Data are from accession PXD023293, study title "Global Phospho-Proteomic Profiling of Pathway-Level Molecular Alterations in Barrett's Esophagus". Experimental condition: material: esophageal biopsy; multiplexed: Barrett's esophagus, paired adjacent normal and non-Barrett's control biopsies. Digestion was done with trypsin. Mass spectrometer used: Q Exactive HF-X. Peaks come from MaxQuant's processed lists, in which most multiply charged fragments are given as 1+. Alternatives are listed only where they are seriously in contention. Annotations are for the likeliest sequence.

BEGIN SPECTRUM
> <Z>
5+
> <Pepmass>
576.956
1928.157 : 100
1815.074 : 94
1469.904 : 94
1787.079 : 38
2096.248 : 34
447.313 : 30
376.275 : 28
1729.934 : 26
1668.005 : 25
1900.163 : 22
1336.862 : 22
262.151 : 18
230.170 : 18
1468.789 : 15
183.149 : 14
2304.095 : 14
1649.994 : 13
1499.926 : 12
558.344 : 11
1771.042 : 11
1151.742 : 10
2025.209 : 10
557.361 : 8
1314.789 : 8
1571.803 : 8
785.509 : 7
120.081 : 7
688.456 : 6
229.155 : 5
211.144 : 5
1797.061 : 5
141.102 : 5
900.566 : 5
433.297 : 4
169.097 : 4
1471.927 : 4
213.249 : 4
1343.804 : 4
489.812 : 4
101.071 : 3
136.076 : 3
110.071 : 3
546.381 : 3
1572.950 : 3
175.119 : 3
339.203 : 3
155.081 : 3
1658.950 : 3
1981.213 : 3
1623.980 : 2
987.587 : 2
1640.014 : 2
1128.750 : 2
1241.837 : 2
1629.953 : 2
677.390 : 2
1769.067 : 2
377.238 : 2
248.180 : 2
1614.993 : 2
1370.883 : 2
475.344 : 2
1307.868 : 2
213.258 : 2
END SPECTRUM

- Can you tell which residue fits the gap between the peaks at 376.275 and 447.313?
  Taking the difference yields 71.038, in agreement with alanine (A), residue mass 71.037.

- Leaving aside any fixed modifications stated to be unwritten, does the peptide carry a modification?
  Yes: a TMT 6/10/11-plex tag on the N-terminus, a TMT 6/10/11-plex tag on K5, a TMT 6/10/11-plex tag on K7 and a TMT 6/10/11-plex tag on K19.

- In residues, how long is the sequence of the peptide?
  19 residues long.

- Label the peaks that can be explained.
  * 376.275 = y1
* 447.313 = y2
* 688.456 = y4
* 785.509 = y5
* 1314.789 = y10
* 900.566 = b5
* 1469.904 = b8
* 1668.005 = b10
* 1815.074 = b11
* 1928.157 = b12
* 2025.209 = b13
* 2096.248 = b14
* 557.361 = y3-18
* 558.344 = y3-17
* 1336.862 = b7-18
* 1649.994 = b10-18
* 1797.061 = b11-18
* 1640.014 = a10
* 1787.079 = a11
* 1900.163 = a12
* 141.102 = int(PA-28)
* 169.097 = int(PA)
* 183.149 = int(IP-28)
* 211.144 = int(IP)
* 339.203 = int(PIQ)
* 101.071 = immonium Q
* 120.081 = immonium F
* 230.170 = intact tag

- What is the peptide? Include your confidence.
  (tmt)-ANAGK(tmt)PK(tmt)DPTFIPAPIQAK(tmt)
Reliability: very strong, 99%
Competing matches: none close